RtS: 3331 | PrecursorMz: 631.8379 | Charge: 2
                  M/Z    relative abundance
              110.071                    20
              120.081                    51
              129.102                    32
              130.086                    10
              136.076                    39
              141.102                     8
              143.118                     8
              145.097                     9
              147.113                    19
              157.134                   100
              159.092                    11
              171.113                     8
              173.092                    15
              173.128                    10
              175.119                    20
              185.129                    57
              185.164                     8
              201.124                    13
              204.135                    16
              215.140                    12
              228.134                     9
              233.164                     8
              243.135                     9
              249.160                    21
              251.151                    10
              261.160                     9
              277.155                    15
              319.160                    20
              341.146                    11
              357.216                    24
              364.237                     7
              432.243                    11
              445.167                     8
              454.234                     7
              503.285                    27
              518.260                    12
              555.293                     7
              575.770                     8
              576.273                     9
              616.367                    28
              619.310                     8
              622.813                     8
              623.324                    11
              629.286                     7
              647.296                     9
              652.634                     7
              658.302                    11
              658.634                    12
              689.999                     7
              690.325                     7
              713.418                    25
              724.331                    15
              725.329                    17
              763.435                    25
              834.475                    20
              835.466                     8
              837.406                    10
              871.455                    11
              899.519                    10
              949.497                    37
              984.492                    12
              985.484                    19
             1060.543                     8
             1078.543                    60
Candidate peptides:
1. ALEDAFLAIDGK | 99%
PTMs: none
Molecular formula: C57H91N13O19
Theoretical neutral mass: 1261.6554 Da
Matched intensity: 54%
Bond coverage: 10 of 11
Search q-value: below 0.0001
Measured neutral mass: 1261.661 Da
Peak assignments: [(120.081, "imm. F"), (129.102, "y1-H2O"), (130.086, "y1-NH3"), (147.113, "y1"), (157.134, "a2"), (185.129, "b2"), (204.135, "y2"), (215.140, "int(LE-CO)"), (233.164, "int(FL-CO)"), (243.135, "int(LE)"), (261.160, "int(FL)"), (319.160, "y3"), (432.243, "y4"), (503.285, "y5"), (616.367, "y6"), (619.310, "a6"), (623.324, "parent-NH3²⁺"), (629.286, "b6-H2O"), (647.296, "b6"), (763.435, "y7"), (834.475, "y8"), (949.497, "y9"), (1060.543, "y10-H2O"), (1078.543, "y10")]

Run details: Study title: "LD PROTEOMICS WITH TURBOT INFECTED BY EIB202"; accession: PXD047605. The sample analysed here came from Scophthalmus maximus. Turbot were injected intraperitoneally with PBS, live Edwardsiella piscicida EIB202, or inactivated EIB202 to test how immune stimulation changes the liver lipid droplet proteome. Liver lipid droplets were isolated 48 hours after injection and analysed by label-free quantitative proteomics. Conditions of this sample: material: liver lipid droplets; time: 48 hours post-injection; treatment: PBS injection (control). Protease for the digest: trypsin. MS2 spectra: HCD, acquired on Q Exactive HF.